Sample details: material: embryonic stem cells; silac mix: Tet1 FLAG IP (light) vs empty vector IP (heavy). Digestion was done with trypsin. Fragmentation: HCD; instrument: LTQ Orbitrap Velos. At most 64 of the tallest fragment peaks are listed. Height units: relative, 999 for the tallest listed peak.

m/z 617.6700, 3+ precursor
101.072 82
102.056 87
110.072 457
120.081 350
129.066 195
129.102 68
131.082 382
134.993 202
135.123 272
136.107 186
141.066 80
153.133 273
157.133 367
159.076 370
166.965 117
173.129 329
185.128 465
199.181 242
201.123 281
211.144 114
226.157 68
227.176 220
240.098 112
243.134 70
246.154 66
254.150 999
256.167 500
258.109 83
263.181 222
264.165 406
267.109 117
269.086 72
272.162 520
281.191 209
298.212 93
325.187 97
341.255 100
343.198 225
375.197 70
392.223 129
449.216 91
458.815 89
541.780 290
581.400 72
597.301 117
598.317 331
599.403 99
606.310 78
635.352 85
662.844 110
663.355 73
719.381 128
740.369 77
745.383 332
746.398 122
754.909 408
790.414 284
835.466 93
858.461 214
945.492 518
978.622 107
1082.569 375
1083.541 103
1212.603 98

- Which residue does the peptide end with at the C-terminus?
  Lysine, K.

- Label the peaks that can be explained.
  y1+ +K(+6.02): 153.13
y2+ +Q: 281.19
y5+ +STE: 598.32
y6+ +F: 745.38
y7+ +L: 858.46
y8+ +S: 945.49
y9+ +H: 1082.57
y9++: 541.78
y10++ +E: 606.31
y11++ +L: 662.84
y12++ +I: 719.38
y13++ +A: 754.91
y14++ +A: 790.41
b2+ +AS: 159.08
b3+ +L: 272.16
b4+ +A: 343.20
y1-H2O+: 135.12
y1-NH3+: 136.11
y2-H2O+: 263.18
y2-NH3+: 264.17
y3-H2O+: 392.22
y10-H2O++: 597.30
y13-NH3++: 746.40
b2-H2O+: 141.07
b3-H2O+: 254.15
b4-H2O+: 325.19
a2+: 131.08
int LA-CO: 157.13
int SL-CO: 173.13
int LA: 185.13
int IL-CO: 199.18
int SL: 201.12
int IL: 227.18
int EQ-H2O: 240.10
int LE: 243.13
int LAA: 256.17
int EQ: 258.11
int EH: 267.11
int AIL: 298.21
Imm-Q: 101.07
Imm-E: 102.06
Imm-H: 110.07
Imm-F: 120.08

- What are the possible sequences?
  1. ASLAAILEHSLFSTEQK(+6.02) - 99%

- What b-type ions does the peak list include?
  b2, b3 and b4.

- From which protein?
  MORC family CW-type zinc finger protein 3 (Morc3, F7BJB9), residues 164 to 180.

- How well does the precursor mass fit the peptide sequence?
  By calculation the m/z is 617.6700, which means an error of 0.0 ppm.